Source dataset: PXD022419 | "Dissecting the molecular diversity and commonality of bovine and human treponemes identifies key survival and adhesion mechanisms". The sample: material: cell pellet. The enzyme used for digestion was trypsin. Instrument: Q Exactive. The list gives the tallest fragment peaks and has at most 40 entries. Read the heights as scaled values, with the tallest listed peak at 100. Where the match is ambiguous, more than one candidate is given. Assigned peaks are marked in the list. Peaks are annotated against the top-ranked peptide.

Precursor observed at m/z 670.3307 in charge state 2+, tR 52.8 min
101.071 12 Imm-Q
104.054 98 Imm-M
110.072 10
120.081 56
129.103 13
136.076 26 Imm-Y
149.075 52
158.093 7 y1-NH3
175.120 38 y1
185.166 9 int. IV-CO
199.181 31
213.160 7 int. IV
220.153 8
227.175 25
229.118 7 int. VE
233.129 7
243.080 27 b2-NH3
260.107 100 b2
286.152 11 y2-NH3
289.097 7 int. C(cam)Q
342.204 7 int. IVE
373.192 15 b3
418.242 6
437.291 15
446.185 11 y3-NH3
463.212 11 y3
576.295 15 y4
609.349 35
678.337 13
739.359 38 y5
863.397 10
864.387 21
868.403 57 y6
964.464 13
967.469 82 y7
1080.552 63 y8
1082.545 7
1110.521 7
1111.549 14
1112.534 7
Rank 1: MQIVEYLC(cam)QR
Assignment confidence: high, 99%
Formula: C57H94N16O17S2
Intensity explained: 65%
Protein: Transcription elongation factor GreA (greA, A0AA87NKW6)
Observed mass: 1338.647 Da
Order not fixed by the main ion series: M1-Q2, C8-Q9